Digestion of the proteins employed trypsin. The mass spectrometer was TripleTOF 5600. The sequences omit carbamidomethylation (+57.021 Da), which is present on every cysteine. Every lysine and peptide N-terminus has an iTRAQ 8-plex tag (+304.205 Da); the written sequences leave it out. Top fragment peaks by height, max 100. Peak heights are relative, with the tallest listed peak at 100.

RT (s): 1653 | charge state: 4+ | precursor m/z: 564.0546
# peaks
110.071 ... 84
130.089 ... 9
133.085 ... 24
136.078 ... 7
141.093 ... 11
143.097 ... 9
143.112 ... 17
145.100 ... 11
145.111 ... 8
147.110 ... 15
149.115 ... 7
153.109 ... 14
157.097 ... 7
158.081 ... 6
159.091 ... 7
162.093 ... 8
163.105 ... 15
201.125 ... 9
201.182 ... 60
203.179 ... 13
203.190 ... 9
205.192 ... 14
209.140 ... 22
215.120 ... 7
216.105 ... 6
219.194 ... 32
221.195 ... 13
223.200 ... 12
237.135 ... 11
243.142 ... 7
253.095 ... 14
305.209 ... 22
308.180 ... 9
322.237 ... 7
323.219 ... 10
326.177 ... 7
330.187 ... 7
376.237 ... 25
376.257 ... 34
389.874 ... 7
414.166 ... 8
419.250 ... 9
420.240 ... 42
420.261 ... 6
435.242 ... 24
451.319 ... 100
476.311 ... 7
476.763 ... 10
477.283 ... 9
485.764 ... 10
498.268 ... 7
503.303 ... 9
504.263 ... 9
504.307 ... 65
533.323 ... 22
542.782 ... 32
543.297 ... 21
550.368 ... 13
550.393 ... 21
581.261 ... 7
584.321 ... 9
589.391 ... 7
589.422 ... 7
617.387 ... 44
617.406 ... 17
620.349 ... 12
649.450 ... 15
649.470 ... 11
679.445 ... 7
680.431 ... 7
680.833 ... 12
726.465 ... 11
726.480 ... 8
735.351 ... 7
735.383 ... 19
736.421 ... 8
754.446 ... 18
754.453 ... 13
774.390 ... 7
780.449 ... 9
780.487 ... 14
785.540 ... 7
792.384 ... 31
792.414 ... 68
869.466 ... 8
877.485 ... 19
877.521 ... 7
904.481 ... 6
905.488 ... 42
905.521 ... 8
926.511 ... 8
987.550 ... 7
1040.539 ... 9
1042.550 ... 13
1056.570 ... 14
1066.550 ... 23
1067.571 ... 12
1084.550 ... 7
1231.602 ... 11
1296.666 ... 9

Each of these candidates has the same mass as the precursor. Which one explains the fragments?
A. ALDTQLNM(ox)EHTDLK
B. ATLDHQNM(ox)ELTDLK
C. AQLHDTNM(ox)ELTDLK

Answer: C (AQLHDTNM(ox)ELTDLK). Tally of matched b and y ions: 3 for A, 8 for B and 13 for C.

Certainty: almost certain
Assignments: 110.071 H immonium, 376.257 b1, 435.242 b5++, 451.319 y1, 476.311 a2, 476.763 b6-H2O++, 485.764 b6++, 504.307 b2, 542.782 b7++, 589.391 a3, 617.387 b3, 680.833 b9++, 754.453 b4, 780.487 y4, 869.466 b5, 1056.570 a7, 1066.550 b7-H2O, 1084.550 b7, 1231.602 b8